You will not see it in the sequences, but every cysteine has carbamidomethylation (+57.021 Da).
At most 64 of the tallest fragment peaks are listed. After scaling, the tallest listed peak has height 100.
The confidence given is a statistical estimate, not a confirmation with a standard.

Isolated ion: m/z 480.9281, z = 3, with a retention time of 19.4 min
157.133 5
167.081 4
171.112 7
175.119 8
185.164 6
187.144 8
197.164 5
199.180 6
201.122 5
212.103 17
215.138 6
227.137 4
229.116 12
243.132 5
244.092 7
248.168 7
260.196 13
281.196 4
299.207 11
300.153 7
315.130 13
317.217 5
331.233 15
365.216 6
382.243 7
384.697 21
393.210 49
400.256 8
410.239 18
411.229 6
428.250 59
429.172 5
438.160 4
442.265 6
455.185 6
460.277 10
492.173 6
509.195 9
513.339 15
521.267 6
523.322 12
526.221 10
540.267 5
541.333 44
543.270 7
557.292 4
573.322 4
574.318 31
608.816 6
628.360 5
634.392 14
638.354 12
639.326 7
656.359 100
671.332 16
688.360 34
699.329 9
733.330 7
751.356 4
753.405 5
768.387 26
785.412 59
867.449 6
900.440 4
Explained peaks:
y2 +LK	260.196
y3 +A	331.233
y4 +E	460.277
y5 +N	574.318
y6 +N	688.360
y7 +P	785.412
y7++	393.210
y8 +D	900.440
b3 +KGL	299.207
b4 +E	428.250
b5 +I	541.333
b6 +D	656.359
b7 +P	753.405
b8 +N	867.449
y4-H2O	442.265
y5-NH3	557.292
y6-NH3	671.332
y7-NH3	768.387
y7-NH3++	384.697
b3-H2O	281.196
b4-H2O	410.239
b5-H2O	523.322
b6-H2O	638.354
a4	400.256
a5	513.339
a6	628.360
int. GL	171.112
int. ID-CO	201.122
int. PN	212.103
int. LE-CO	215.138
int. ID	229.116
int. LE	243.132
int. NE	244.092
int. GLE	300.153
int. NEA	315.130
int. NNEA	429.172
int. PNNE	455.185
int. PNNEA	526.221
Top candidate: KGLEIDPNNEALK
Conf.: 99%
Chemical formula: C62H105N17O22 | Theoretical neutral mass: 1439.7620 Da | Precursor mass error: +0.3 ppm | Explained intensity: 80% | Cleavages seen: 9 of 12 | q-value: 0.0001 | Neutral mass: 1439.762 Da

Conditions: The material is from Nicotiana benthamiana. Agroinfiltrated leaves; biotin-labelled proteins enriched on streptavidin beads, or GFP-fusions immunoprecipitated with anti-GFP nanobody beads; on-bead or S-trap trypsin digestion; C18 nanoLC, Q Exactive Plus positive mode, top-10 DDA. Sample conditions: material: leaf; treatment: biotin labelling; extract: streptavidin enrichment of biotinylated proteins. Proteolysis was carried out with trypsin. Fragmentation used: HCD.